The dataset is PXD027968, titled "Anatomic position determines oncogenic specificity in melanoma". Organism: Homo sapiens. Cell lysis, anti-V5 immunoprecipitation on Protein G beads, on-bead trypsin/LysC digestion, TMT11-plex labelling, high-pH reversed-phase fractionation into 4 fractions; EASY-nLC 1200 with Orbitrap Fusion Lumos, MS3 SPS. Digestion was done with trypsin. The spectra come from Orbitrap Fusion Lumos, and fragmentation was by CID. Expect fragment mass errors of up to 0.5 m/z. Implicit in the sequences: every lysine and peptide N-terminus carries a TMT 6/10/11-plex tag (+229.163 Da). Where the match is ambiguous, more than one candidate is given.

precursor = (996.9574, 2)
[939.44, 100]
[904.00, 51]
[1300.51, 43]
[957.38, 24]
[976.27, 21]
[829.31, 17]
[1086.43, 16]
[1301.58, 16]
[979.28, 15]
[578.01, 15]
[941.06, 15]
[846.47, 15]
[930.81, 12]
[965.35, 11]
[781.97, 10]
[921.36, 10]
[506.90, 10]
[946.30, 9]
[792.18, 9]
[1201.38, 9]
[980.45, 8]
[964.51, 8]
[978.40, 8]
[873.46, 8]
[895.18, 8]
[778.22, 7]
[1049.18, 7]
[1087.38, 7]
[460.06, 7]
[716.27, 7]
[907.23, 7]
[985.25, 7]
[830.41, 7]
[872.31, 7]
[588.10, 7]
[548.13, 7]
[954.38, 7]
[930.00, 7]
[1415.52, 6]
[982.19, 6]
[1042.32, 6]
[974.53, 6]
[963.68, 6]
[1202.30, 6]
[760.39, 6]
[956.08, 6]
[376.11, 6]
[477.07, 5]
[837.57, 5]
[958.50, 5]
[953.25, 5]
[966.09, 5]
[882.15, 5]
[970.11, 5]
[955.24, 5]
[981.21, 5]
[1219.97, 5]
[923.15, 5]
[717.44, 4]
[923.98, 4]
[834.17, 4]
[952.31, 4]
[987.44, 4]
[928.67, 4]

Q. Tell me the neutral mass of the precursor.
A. 1991.900 Da, which is the difference m/z − 1.00728 multiplied by 2.

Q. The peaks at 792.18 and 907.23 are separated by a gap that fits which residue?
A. The match is aspartate (D): gap 115.05, residue mass 115.03.

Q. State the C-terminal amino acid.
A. Proline (P)

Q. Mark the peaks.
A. 939.44 b6-18, 1300.51 b9, 957.38 b6, 829.31 b5, 1086.43 b7, 1301.58 b9 isotope, 578.01 y5, 792.18 y7, 1201.38 b8, 1087.38 b7 isotope, 460.06 b2, 716.27 b4, 907.23 y8, 830.41 b5 isotope, 588.10 b3, 1415.52 b10, 1202.30 b8 isotope, 958.50 b6 isotope

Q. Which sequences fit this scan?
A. MVQQLQEDVDM(ox)EDAP
Match confidence: very strong
Lower-ranked matches: none in contention

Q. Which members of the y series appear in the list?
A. y5, y7 and y8.

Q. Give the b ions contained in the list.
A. b2, b3, b4, b5, b6, b7, b8, b9 and b10.